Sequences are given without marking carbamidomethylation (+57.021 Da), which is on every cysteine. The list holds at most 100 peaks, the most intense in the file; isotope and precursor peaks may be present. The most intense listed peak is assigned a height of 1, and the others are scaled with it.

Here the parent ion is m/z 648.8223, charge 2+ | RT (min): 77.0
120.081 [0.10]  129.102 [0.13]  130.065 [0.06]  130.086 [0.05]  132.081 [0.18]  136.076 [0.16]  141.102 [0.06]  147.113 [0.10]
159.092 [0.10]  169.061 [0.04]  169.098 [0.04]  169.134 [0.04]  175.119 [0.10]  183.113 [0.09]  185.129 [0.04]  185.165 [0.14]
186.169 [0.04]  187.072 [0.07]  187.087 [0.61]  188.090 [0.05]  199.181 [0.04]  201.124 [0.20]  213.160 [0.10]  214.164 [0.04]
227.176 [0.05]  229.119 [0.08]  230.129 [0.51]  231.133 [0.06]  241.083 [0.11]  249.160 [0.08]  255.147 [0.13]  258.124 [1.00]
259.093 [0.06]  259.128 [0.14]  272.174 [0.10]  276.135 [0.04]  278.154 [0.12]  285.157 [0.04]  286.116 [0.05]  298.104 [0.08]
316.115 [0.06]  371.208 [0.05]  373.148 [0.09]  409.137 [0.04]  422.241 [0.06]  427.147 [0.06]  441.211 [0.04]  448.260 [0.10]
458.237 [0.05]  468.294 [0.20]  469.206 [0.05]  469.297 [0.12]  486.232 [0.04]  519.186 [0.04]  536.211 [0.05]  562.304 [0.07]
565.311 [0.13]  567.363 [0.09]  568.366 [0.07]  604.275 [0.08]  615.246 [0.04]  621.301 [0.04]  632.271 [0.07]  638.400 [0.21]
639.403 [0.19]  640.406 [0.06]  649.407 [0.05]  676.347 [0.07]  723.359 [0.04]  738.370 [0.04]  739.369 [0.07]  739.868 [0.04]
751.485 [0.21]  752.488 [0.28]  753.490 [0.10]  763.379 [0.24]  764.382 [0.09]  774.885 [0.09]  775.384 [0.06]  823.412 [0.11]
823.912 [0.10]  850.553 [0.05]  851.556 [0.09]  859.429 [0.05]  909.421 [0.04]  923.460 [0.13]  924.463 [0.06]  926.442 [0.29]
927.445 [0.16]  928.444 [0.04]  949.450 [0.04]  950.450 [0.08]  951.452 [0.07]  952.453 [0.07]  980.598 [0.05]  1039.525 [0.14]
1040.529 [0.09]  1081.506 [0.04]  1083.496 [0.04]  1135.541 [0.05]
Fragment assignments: 129.102: y1-H2O, 130.086: y1-NH3, 136.076: Y immonium, 147.113: y1, 159.092: W immonium, 230.129: a2, 231.133: a2 13C, 258.124: b2, 259.128: b2 13C, 278.154: y2, 285.157: int. NGI, 286.116: int. NNG, 371.208: b3, 373.148: int. SNNG, 448.260: y4, 562.304: y5, 621.301: b5, 676.347: y6, 763.379: y7, 764.382: y7 13C, 909.421: y8-NH3, 926.442: y8, 927.445: y8 13C, 928.444: y8 13C2, 1039.525: y9, 1040.529: y9 13C
Peptide candidates:
  AWIYSNNGIMK (99%)
Mods: none; Chemical formula: C59H89N15O16S; Theoretical neutral mass: 1295.6332 Da; Explained intensity: 38%; Protein match: Outer membrane autotransporter barrel domain protein (HMPREF0397_1639, D5REK4); Residues: 503-513; Precursor neutral mass: 1295.630 Da

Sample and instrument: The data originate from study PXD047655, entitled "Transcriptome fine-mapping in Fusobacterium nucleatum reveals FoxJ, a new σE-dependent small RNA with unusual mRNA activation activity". The sample comes from Fusobacterium nucleatum subsp. nucleatum ATCC 23726. The protease here was trypsin. Data were collected with HCD fragmentation on Orbitrap Fusion.